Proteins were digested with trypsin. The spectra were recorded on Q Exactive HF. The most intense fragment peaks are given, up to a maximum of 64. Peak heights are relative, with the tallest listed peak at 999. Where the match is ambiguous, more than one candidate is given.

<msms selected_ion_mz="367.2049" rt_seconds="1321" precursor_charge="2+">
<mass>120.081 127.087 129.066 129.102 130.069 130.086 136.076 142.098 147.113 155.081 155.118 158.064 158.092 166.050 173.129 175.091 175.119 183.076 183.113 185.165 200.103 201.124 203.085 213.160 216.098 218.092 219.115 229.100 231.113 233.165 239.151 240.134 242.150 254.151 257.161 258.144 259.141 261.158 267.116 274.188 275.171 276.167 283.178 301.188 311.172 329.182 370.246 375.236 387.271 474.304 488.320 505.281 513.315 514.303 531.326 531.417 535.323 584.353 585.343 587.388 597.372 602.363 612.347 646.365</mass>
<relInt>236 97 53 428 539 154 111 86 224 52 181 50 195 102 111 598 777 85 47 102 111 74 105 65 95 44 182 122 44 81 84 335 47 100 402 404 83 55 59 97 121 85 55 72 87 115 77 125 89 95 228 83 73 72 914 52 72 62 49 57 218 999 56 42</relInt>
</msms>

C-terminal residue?
Arginine (R)

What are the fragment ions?
602.363: y6 | 531.326: y5 | 175.119: y1 | 175.091: a2 | 258.144: internal GSL | 257.161: y2-17 | 240.134: internal GSL-18 | 158.092: y1-17 | 329.182: internal AGSL | 173.129: internal SL-28 | 203.085: b2 | 185.165: internal LV-28 | 274.188: y2 | 474.304: y4 | 216.098: internal AGS | 387.271: y3 | 370.246: y3-17 | 201.124: internal SL | 513.315: y5-18 | 514.303: y5-17 | 213.160: internal LV | 584.353: y6-18 | 129.066: internal AG | 183.113: internal SL-18

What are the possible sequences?
* MAGSLVR (0.99)

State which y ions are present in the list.
y1, y2, y3, y4, y5 and y6.